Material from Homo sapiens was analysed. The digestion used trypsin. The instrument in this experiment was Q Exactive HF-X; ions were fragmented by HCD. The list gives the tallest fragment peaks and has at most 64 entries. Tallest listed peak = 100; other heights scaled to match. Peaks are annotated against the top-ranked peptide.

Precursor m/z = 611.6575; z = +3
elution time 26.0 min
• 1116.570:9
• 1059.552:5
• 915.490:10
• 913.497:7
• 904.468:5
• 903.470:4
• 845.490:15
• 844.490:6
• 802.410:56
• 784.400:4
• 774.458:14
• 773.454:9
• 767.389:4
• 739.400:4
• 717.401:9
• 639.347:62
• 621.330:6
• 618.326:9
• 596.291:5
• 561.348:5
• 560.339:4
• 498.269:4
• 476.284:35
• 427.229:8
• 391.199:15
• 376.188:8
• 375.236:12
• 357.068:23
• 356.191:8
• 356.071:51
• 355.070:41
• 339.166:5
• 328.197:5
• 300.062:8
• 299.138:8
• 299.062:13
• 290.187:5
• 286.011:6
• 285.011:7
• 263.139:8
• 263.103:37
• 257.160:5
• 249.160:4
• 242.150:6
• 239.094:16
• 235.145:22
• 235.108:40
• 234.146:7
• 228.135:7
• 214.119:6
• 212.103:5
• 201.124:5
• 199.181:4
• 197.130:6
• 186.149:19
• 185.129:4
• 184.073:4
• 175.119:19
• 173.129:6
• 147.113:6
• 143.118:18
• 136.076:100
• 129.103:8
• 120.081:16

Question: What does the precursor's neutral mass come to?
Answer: By the relation M = (m/z − 1.00728) × 3, M is 1831.951 Da.

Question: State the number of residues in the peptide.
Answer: It contains 16 residues.

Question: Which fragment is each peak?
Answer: 175.119 = y1; 375.236 = y3; 476.284 = y4; 639.347 = y5; 802.410 = y6; 915.490 = y7; 1059.552 = y9; 1116.570 = y10; 263.139 = b2; 391.199 = b3; 618.326 = b5; 717.401 = b6; 257.160 = y2-NH3; 621.330 = y5-H2O; 784.400 = y6-H2O; 235.145 = a2; 173.129 = SL-CO internal; 201.124 = SL internal; 214.119 = NV internal; 228.135 = VQ internal; 242.150 = QL internal; 356.191 = QLN internal; 136.076 = Y immonium

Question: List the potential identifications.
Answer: {"YVQLNVGGSLYYTTVR": "99%"}
Probable second peptide in the scan: DFLAGGVAAAISK, charge 2, m/z 610.34; its peaks: 147.113 = y1; 234.146 = y2; 263.103 = b2; 376.188 = b3; 560.339 = y6; 773.454 = y9; 844.490 = y10